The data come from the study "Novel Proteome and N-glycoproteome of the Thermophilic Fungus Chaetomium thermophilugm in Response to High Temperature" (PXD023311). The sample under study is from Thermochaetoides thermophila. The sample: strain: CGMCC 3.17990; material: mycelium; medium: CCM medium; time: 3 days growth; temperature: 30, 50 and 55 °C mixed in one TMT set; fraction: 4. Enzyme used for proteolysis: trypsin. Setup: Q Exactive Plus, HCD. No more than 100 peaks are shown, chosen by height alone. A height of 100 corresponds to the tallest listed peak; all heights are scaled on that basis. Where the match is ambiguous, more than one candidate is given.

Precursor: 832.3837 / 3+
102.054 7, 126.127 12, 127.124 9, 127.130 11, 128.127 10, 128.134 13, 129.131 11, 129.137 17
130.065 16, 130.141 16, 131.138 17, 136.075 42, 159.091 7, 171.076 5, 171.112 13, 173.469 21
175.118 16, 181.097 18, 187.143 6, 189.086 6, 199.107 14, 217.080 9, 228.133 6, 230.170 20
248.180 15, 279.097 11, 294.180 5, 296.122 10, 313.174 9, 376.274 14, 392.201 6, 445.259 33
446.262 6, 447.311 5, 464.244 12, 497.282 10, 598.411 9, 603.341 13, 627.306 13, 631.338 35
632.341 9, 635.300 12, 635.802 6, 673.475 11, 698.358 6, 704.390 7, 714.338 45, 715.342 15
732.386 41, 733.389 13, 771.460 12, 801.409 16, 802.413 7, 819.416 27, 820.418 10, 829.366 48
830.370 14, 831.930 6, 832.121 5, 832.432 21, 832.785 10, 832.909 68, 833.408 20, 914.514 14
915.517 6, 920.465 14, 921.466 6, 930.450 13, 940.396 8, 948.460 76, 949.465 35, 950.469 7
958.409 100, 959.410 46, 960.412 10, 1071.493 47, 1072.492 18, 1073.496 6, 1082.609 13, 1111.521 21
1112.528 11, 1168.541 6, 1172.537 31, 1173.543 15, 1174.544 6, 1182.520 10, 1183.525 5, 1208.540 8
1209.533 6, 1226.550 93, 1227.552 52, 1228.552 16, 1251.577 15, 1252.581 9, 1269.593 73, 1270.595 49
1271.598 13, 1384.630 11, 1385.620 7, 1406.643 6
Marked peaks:
y1: 175.118
y4: 464.244
y5: 627.306
y6: 714.338
y7: 829.366
y8: 958.409
y9: 1071.493
y10: 1172.537
y11: 1269.593
y11²⁺: 635.300
y12: 1384.630
b2: 445.259
b3: 631.338
b4: 732.386
b5: 819.416
b6: 948.460
b7: 1111.521
b8: 1226.550
y8-H2O: 940.396
y11-H2O: 1251.577
b5-H2O: 801.409
b6-H2O: 930.450
b8-H2O: 1208.540
b10-H2O: 1406.643
a3: 603.341
a4: 704.390
a6: 920.465
TS-H2O internal: 171.076
PT-CO internal: 171.112
PT-H2O internal: 181.097
TS internal: 189.086
PT internal: 199.107
SE internal: 217.080
YD internal: 279.097
imm(E): 102.054
imm(Y): 136.075
imm(W): 159.091
whole tag: 230.170
reporter: 126.127
reporter: 127.124
reporter: 127.130
reporter: 128.127
reporter: 128.134
reporter: 129.131
reporter: 129.137
reporter: 130.141
reporter: 131.138
b2 isotope: 446.262
b3 isotope: 632.341
y11²⁺ isotope: 635.802
y6 isotope: 715.342
b4 isotope: 733.389
b5-H2O isotope: 802.413
b5 isotope: 820.418
y7 isotope: 830.370
a6 isotope: 921.466
b6 isotope: 949.465
b6 2nd isotope: 950.469
y8 isotope: 959.410
y8 2nd isotope: 960.412
y9 isotope: 1072.492
y9 2nd isotope: 1073.496
b7 isotope: 1112.528
y10 isotope: 1173.543
y10 2nd isotope: 1174.544
b8-H2O isotope: 1209.533
b8 isotope: 1227.552
b8 2nd isotope: 1228.552
y11-H2O isotope: 1252.581
y11 isotope: 1270.595
y11 2nd isotope: 1271.598
Interpretation: [TMT6plex]-SQWTSEYDPTIEDSYSTTR
Confidence: 99%
Also possible: n/a
Mods: a TMT 6/10/11-plex tag on the N-terminus; Theoretical neutral mass: 2494.1339 Da; Backbone bonds with an ion: 15 of 18; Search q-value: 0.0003; Source protein: Uncharacterized protein (CTHT_0017180, G0S2G8); Residues the ladder does not order: S1-Q2, S16-T18